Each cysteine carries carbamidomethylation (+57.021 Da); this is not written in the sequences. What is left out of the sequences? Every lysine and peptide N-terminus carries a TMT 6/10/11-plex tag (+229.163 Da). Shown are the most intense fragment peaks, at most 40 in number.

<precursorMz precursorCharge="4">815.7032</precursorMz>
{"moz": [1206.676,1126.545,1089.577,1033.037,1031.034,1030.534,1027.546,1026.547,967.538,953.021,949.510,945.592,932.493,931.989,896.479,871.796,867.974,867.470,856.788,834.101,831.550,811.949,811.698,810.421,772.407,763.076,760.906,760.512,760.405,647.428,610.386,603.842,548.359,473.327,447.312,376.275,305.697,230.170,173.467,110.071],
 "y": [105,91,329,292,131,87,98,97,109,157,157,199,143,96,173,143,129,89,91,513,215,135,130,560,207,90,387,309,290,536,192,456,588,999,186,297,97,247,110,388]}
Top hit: LFQGSIDEEDKALCLHNALVTAK, probability 99%
Elemental formula: C136[13C]12H242N33[15N]3O43S
Mass error: -1.7 ppm
Share of listed intensity explained: 55%
Bonds covered: 11 of 22
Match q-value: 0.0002
From protein: Importin N-terminal domain-containing protein (CTHT_0058700, G0SCX4)
Measured neutral mass: 3258.784 Da
Fragment annotation:
  548.359 y3
  810.421 b17^3
  647.428 y4
  834.101 b18^3
  110.071 imm. H
  1089.577 b15^2
  760.512 y5
  376.275 y1
  1033.037 b14^2
  230.170 tag ion
  831.550 y6
  772.407 b16^3
  945.592 y7
  447.312 y2
  896.479 b12^2
  953.021 b13^2
  871.796 b19^3

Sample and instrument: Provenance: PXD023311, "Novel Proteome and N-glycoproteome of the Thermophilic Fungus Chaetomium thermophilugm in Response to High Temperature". Sample origin: Thermochaetoides thermophila. The proteins had been digested by trypsin. Instrument and fragmentation method: Q Exactive Plus, HCD.